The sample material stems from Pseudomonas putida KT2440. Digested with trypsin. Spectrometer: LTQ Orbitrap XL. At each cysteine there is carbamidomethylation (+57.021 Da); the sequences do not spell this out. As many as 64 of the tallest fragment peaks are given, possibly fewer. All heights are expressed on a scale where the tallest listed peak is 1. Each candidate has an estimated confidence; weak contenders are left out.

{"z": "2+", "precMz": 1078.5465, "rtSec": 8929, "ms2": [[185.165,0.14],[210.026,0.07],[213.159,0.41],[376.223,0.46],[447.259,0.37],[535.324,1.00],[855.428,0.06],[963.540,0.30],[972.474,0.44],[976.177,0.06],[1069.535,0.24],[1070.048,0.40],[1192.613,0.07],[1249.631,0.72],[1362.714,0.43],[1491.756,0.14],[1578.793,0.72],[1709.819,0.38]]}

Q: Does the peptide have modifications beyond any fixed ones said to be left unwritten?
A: Modifications to report: none.

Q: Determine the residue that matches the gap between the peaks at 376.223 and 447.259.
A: They sit 71.036 apart, and that matches alanine (A) (residue mass 71.037).

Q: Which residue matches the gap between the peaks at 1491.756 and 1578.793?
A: The distance between the peaks is 87.037, which fits the residue mass of serine (S), 87.032.

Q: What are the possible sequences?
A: VLYAMSELGNDWNKPYKK (very strong)

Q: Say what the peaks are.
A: [(535.324, "y4"), (963.540, "y7"), (1192.613, "y9"), (1249.631, "y10"), (1362.714, "y11"), (1491.756, "y12"), (1578.793, "y13"), (1709.819, "y14"), (972.474, "y16 2+"), (213.159, "b2"), (376.223, "b3"), (447.259, "b4"), (185.165, "a2"), (1069.535, "p-H2O 2+")]

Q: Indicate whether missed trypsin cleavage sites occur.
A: missed=1; after K17.